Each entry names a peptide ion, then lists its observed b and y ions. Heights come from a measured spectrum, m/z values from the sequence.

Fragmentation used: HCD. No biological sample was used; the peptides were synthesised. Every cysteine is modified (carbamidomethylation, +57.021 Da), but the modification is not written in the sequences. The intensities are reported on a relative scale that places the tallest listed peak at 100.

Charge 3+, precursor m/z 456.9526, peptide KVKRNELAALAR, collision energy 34
175.119	13	y(1)
228.171	2	b(2)
246.156	4	y(2)
359.240	8	y(3)
378.230	5	b(6)^2+
430.277	23	y(4)
434.772	7	b(7)^2+
470.290	5	b(8)^2+
501.314	36	y(5)
507.296	6	y(9)^2+
562.351	5	b(10)^2+
571.344	74	y(10)^2+
614.398	11	y(6)
620.878	100	y(11)^2+
755.452	2	b(6)
857.484	4	y(8)

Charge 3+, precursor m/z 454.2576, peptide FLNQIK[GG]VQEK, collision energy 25
147.113	18	y(1)
261.160	46	b(2)
276.155	16	y(2)
373.214	31	y(5)^2+
375.203	8	b(3)
404.214	21	y(3)
429.745	19	b(6)^2+
493.785	28	y(7)^2+
503.282	100	y(4)
550.807	74	y(8)^2+
607.349	39	y(9)^2+
616.345	22	b(5)
745.420	67	y(5)
858.504	37	y(6)
986.563	6	y(7)

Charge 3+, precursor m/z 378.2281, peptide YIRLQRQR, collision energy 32
175.119	100	y(1)
303.178	14	y(2)
350.714	14	y(5)^2+
415.753	18	b(6)^2+
433.256	33	b(3)
479.783	6	b(7)^2+
546.340	14	b(4)
674.398	8	b(5)
700.421	6	y(5)

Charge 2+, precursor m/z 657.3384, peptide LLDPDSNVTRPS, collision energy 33
203.103	17	y(2)
227.175	39	b(2)
342.202	33	b(3)
359.204	9	y(3)
460.251	31	y(4)
486.741	73	y(9)^2+
544.254	11	y(10)^2+
559.320	13	y(5)
673.363	14	y(6)
760.395	37	y(7)
875.422	19	y(8)
955.473	2	b(9)
972.474	100	y(9)
1087.501	44	y(10)
1111.574	2	b(10)
1200.585	4	y(11)

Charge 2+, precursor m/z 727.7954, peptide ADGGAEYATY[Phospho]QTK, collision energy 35
147.113	8	y(1)
187.071	17	b(2)
244.093	9	b(3)
248.160	14	y(2)
301.114	37	b(4)
372.151	9	b(5)
376.219	18	y(3)
396.170	1	y(6)^2+
477.702	1	y(7)^2+
501.194	4	b(6)
619.249	46	y(4)
664.257	2	b(7)
720.296	67	y(5)
791.333	100	y(6)
954.397	77	y(7)
1083.439	18	y(8)
1154.477	10	y(9)
1211.498	6	y(10)
1268.520	5	y(11)

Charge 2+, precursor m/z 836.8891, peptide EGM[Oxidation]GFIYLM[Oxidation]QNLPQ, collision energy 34
147.076	19	y(1)
244.129	100	y(2)
334.107	1	b(3)
357.213	3	y(3)
538.197	3	b(5)
651.281	3	b(6)
814.344	2	b(7)
927.428	2	b(8)